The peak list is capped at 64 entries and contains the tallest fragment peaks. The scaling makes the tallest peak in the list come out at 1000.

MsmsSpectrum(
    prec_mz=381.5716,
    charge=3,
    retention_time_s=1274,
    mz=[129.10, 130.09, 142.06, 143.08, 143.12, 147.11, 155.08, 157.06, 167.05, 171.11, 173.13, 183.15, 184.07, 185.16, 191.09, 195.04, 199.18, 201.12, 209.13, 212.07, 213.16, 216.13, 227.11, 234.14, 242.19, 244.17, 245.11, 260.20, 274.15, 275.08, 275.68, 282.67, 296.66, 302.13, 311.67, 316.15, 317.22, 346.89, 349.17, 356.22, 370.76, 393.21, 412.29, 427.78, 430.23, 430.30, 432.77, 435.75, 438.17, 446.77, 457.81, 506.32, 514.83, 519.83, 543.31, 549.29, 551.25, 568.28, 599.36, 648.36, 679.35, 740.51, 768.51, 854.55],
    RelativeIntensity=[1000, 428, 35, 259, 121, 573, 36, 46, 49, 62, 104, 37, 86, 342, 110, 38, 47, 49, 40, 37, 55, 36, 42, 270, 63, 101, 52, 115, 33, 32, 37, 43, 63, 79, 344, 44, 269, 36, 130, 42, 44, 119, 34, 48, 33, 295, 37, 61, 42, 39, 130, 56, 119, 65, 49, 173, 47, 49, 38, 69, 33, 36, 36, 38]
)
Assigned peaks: y1 at 147.11, y2 at 260.20, y3 at 317.22, y4 at 430.30, y8++ at 457.81, y9++ at 514.83, y1-H2O at 129.10, y1-NH3 at 130.09, y2-H2O at 242.19, y4-H2O at 412.29, y9-NH3++ at 506.32, b2-NH3 at 212.07, b5-NH3 at 568.28
Peptide call: NNSRIKLGLK (0.99)
Modified residues: none
Chemical formula: C49H91N17O14
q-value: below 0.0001
Residues whose order the peaks leave open: S3-K6

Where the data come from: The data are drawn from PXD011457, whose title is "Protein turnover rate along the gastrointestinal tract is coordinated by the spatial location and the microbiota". The origin of the sample is Mus musculus. Sample details: fraction: SAX fraction pH 11. The peptides come from proteins digested with trypsin. Which fragmentation method? HCD.